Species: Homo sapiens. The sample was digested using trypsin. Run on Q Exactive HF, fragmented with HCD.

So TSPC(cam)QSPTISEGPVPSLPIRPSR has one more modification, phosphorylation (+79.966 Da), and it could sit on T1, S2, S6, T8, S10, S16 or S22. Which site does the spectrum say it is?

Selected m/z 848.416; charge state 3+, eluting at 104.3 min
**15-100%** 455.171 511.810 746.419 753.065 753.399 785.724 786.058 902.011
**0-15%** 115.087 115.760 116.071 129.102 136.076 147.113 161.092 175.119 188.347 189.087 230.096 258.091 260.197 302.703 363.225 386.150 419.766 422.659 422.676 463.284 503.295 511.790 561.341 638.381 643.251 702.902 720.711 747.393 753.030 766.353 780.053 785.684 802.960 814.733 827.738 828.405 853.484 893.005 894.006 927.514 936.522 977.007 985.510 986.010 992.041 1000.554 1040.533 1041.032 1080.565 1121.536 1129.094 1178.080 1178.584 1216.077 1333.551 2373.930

S6 bears the modification, and the peptide is TSPC(cam)QS(ph)PTISEGPVPSLPIRPSR. The modification must be on S6, not on T8, to fit y16^2+ at 853.484 and y17^2+ at 902.011. Localization to S6 is in line with b2 at 189.087, y18^2+ at 985.510 and y21^2+ at 1178.080; localization to S2 is not. With the modification on S6 there is a fit to y14^2+ at 746.419, y15^2+ at 802.960 and y17^2+ at 902.011; with it on S10 there is not.

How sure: 0.99
Ions assigned:
175.12 y1
363.23 y6^2+
419.77 y7^2+
463.28 y8^2+
511.81 y9^2+
561.34 y10^2+
638.38 y12^2+
702.90 y13^2+
746.42 y14^2+
802.96 y15^2+
853.48 y16^2+
902.01 y17^2+
985.51 y18^2+
1178.08 y21^2+
785.72 y21^3+
814.73 y22^3+
189.09 b2
503.30 y9-NH3^2+
893.01 y17-H2O^2+
936.52 y18-H3PO4^2+
1000.55 y19-H3PO4^2+
1040.53 y19-H2O^2+
1041.03 y19-NH3^2+
1080.57 y20-H3PO4^2+
1129.09 y21-H3PO4^2+
643.25 b6-H3PO4
161.09 a2
386.15 internal-PC(cam)Q
786.06 y21^3+ 13C
986.01 y18^2+ 13C
1178.58 y21^2+ 13C